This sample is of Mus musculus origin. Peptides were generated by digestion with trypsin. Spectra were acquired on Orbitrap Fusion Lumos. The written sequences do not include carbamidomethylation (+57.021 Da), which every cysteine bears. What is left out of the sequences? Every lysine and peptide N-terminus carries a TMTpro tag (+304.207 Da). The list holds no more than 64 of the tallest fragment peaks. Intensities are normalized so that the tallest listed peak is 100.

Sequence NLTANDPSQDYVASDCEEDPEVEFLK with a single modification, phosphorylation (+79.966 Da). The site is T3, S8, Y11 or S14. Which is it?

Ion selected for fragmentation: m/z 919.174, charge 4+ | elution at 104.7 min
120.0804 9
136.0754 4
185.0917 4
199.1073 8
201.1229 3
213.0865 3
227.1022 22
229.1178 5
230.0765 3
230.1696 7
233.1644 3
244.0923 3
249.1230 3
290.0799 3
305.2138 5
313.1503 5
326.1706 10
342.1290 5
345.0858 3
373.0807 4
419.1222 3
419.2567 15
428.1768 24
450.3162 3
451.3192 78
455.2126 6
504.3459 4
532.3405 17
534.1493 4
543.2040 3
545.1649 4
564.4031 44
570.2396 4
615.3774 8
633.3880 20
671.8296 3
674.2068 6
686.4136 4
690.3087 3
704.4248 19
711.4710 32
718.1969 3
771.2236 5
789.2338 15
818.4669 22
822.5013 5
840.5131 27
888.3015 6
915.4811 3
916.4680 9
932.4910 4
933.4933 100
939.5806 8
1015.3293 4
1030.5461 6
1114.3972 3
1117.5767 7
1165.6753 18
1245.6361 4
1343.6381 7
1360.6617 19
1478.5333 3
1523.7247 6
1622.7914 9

It is on S14, making the peptide NLTANDPSQDYVAS[Phospho]DCEEDPEVEFLK. ion(s): b11 at 1523.7247 and b12 at 1622.7914 | fits: S14 | does not fit: Y11. Ion evidence (b8 at 1117.5767, b10 at 1360.6617 and b12 at 1622.7914) fits S14, not S8. Judged by b3 at 633.3880, b5 at 818.4669 and b6 at 933.4933, the fit is to S14 and not to T3.

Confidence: 99%
Peak assignments:
mz,ion
933.4933,b6
451.3192,y1
564.4031,y2
711.4710,y3
840.5131,y4
428.1768,internal DPSQ
227.1022,internal PE
818.4669,b5
633.3880,b3
1360.6617,b10
704.4248,b4
1165.6753,y7
532.3405,b2
419.2567,b1
326.1706,internal PEV
120.0804,immonium F
1622.7914,b12
916.4680,b6-NH3
615.3774,b3-H2O
199.1073,internal PE-CO
939.5806,y5
1343.6381,b10-NH3
1117.5767,b8
1030.5461,b7
455.2126,internal PEVE
1523.7247,b11
305.2138,intact tag
822.5013,y4-H2O
342.1290,internal EDP
229.1178,internal EV
313.1503,internal PSQ
136.0754,immonium Y
504.3459,a2
185.0917,internal PS
534.1493,internal DCEE
1245.6361,b9
686.4136,b4-H2O
915.4811,b6-H2O
230.0765,internal ND
690.3087,internal PSQDYV
419.1222,internal CEE
213.0865,internal DP
290.0799,internal CE
244.0923,internal QD
201.1229,internal EV-CO